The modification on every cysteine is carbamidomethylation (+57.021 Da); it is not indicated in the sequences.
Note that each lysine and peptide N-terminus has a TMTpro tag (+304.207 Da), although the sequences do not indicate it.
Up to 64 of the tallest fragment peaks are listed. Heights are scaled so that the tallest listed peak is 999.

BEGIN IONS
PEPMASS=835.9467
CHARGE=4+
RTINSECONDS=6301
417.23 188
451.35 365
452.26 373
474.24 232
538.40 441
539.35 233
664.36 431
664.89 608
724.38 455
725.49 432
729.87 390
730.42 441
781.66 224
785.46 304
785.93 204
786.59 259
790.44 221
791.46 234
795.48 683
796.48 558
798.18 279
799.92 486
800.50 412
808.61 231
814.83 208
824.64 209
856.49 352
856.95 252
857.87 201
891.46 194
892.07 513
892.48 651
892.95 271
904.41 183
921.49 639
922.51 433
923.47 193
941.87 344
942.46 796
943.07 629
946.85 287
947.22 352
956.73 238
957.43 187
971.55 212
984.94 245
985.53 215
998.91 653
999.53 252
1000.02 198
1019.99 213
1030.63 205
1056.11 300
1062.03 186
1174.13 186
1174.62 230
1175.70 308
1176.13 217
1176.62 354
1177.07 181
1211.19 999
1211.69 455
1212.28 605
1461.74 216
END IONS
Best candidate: SSLESIPLTLLPAAAAAGAAAASGGEEGVGGAGGR
Probability: 90%
Could also be: nothing close
Elemental formula: C136[13C]7H239N39[15N]2O50
Monoisotopic mass: 3339.7595 Da
Bonds covered: 9 of 34
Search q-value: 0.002
Source protein: Exocyst complex component 8 (EXOC8, Q8IYI6)
Protein's organism: Homo sapiens
Order taken from the database: S1-S5, P7-L10, P12-G18, A21-V29, G31-R35
Fragment matches: 417.23 y5 | 451.35 a2 | 474.24 y6 | 790.44 b5-H2O | 808.61 b5 | 921.49 b6 | 922.51 b6 isotope | 941.87 y24 2+ | 947.22 b17-H2O 2+ | 984.94 b18 2+ | 985.53 y12-NH3 | 998.91 y25 2+ | 1019.99 b19 2+ | 1056.11 b20 2+

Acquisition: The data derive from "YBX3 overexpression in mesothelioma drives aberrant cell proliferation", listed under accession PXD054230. Biological source: Homo sapiens. The sample: material: cultured cells; mixed conditions: mesothelioma patient-derived cell lines 7T, 8T, 13T and healthy primary control cells. Protease used: trypsin. Data were collected with CID fragmentation on Orbitrap Fusion Lumos. Low-resolution MS/MS; allow 0.5 m/z on fragment masses.